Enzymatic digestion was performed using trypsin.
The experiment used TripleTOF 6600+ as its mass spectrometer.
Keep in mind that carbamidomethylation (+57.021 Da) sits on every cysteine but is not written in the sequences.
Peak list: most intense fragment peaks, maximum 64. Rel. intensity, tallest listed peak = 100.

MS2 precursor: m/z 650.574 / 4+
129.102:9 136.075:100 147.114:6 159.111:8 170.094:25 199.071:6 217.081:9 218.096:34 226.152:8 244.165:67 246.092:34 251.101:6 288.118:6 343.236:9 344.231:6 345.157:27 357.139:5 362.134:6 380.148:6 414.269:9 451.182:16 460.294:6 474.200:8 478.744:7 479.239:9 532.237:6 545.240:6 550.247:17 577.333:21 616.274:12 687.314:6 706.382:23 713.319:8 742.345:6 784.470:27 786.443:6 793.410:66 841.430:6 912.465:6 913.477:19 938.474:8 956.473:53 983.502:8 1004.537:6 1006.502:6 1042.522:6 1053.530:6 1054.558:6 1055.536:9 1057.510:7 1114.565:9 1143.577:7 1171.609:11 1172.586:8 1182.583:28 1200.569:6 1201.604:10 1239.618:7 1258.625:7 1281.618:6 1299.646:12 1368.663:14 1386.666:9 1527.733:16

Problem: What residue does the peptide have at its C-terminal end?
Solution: Lysine, written K.

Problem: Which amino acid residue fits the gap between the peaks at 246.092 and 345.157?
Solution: The gap amounts to 99.065; the matching residue is valine (V) at residue mass 99.068.

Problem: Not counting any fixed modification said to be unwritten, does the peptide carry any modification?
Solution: No modifications to list.

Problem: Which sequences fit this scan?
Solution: NMVEAAAVRDLSEASVYSEYAVPK (prob. 99%)

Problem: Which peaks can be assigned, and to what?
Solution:
129.10 y1-H2O
136.08 Y immonium
147.11 y1
199.07 internal SE-H2O
217.08 internal SE
218.10 a2
244.17 y2
246.09 b2
251.10 internal YS
288.12 internal SEA
343.24 y3
345.16 b3
362.13 internal YSE-H2O
380.15 internal YSE
414.27 y4
451.18 internal SEYA
474.20 b4
478.74 y8++
545.24 b5
577.33 y5
616.27 b6
687.31 b7
706.38 y6
793.41 y7
938.47 y8-H2O
956.47 y8
983.50 y18-H2O++
1055.54 y9
1057.51 b10
1239.62 b12-H2O
1368.66 b13-H2O
1386.67 b13
1527.73 b15-NH3

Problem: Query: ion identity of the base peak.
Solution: Identity of m/z 136.075: Y immonium - the immonium ion of tyrosine.

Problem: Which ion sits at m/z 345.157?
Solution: m/z 345.157 is due to b3, that is, the first 3 residues (NMV), charge 1+.

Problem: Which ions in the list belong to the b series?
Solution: b2, b3, b4, b5, b6, b7, b10 and b13.

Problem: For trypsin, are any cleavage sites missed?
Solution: Yes, 1; the enzyme did not cut after R9.